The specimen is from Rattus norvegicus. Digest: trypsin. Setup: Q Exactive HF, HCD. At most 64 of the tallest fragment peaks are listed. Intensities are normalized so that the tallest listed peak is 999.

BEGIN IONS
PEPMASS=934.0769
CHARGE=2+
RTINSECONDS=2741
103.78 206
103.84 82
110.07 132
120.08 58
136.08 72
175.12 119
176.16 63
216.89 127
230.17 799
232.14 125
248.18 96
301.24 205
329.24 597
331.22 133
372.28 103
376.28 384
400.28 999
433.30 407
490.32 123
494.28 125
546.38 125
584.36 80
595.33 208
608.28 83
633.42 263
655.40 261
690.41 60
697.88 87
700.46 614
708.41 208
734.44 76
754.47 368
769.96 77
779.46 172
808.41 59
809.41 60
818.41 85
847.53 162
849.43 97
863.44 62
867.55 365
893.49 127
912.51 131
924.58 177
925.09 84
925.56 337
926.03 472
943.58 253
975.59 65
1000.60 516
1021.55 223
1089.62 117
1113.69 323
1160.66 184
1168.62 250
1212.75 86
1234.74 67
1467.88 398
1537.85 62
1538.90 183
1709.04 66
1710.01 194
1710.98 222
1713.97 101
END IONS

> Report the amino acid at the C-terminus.
K = lysine.

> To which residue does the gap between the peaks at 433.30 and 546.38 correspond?
The difference is 113.08, which corresponds to leucine or isoleucine (L/I), residue mass 113.08.

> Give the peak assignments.
376.28 y1, 433.30 y2, 546.38 y3, 633.42 y4, 943.58 y7, 1000.60 y8, 1113.69 y9, 1212.75 y10, 1467.88 y13, 734.44 y13^2+, 1538.90 y14, 769.96 y14^2+, 329.24 b1, 400.28 b2, 584.36 b4, 655.40 b5, 754.47 b6, 867.55 b7, 924.58 b8, 1234.74 b11, 301.24 a1, 372.28 a2, 925.56 precursor-NH3^2+, 230.17 intact tag

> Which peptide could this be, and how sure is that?
[TMT6plex]-VAPSAVLGPNVSIGK[TMT6plex] (0.99)
Probably mixed in: [TMT6plex]-TYTIANQFPLNK[TMT6plex] (2+), giving 490.32 y2, 494.28 b2, 595.33 b3, 700.46 y4, 708.41 b4, 779.46 b5, 847.53 y5, 893.49 b6, 1021.55 b7, 1089.62 y7, 1160.66 y8, 1168.62 b8, 1537.85 y11